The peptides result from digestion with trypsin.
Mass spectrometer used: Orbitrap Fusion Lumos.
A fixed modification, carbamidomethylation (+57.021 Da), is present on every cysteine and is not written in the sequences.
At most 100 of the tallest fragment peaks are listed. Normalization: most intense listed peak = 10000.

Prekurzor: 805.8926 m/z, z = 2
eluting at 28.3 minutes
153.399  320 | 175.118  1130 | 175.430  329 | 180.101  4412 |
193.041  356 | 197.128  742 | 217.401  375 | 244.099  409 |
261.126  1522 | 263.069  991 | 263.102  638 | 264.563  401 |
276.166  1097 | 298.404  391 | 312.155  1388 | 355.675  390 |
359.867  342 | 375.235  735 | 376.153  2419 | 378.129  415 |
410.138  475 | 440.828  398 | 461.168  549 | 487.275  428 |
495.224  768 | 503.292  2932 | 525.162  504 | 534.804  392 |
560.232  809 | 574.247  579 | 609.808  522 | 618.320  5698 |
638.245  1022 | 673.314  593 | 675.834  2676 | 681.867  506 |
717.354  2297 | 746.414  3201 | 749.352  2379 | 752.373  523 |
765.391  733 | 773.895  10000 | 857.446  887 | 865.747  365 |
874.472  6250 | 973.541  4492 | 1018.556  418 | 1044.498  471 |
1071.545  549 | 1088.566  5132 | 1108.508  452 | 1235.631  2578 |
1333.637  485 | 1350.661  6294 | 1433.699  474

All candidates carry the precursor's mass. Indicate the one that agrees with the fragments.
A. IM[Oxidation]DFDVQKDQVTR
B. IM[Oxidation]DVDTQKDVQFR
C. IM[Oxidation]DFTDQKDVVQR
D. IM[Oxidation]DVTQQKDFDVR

A; IM[Oxidation]DFDVQKDQVTR. Matched b and y ions per candidate: 17 for A, 8 for B, 9 for C and 8 for D.

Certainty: 0.99
Fragment matches:
773.895 p-CH4SO(2+)
1350.661 y11
874.472 y7
618.320 y5
1088.566 y9
973.541 y8
746.414 y6
503.292 y4
675.834 y11(2+)
1235.631 y10
376.153 b3
749.352 y12(2+)
717.354 y12-CH4SO(2+)
261.126 b2
312.155 b3-CH4SO
175.118 y1
276.166 y2
638.245 b5
263.069 internal M[Oxidation]D
857.446 y7-NH3
197.128 b2-CH4SO
375.235 y3
263.102 internal DF
673.314 b6-CH4SO
574.247 b5-CH4SO
1071.545 y9-NH3
609.808 y10-NH3(2+)
525.162 internal M[Oxidation]DFD
1333.637 y11-NH3
410.138 internal M[Oxidation]DF
1433.699 y12-CH4SO
1044.498 b9-CH4SO
487.275 y8(2+)
378.129 internal DFD